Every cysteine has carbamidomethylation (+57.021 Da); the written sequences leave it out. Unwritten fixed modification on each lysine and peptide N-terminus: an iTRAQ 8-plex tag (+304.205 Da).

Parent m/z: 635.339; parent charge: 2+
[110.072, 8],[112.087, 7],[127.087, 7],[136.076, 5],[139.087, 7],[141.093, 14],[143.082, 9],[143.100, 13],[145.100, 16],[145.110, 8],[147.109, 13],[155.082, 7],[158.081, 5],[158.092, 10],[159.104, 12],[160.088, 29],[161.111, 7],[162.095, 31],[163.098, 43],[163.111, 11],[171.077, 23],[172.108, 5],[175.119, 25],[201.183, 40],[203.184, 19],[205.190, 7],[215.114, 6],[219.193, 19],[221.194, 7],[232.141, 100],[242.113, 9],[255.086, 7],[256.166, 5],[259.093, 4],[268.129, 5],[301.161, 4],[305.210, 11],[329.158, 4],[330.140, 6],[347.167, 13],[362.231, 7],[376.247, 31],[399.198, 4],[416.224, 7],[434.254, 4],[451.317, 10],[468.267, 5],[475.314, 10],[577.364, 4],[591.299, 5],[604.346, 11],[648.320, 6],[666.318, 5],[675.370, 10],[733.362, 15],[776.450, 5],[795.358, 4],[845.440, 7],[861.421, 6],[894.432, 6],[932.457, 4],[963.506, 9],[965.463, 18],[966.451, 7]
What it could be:
#1 AVETAFN(+0.98)GR, 0.99
Monoisotopic mass: 1268.6668 Da
Explained intensity: 32%
Bond coverage: 7 of 8
Source protein: EMILIN-1 (EMILIN1, Q9Y6C2)
Residues: 213-221
Organism: Homo sapiens
Observed mass: 1268.663 Da
Explained peaks:
- y2+, 232.141
- b1+, 376.247
- y1+, 175.119
- y3+, 347.167
- tag ion, 305.210
- y1-NH3+, 158.092
- b2+, 475.314
- immonium R-NH3, 112.087
- y3-NH3+, 330.140
- y2-NH3+, 215.114
- y8+, 894.432
- y6-H2O+, 648.320
- y6+, 666.318
- b5+, 776.450
- y3-H2O+, 329.158
- y7+, 795.358

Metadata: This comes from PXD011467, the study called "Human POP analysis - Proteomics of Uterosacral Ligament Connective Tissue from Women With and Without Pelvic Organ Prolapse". Source species: Homo sapiens. Sample conditions: material: uterosacral ligament connective tissue. Protease: trypsin. The experiment used Q Exactive as its mass spectrometer.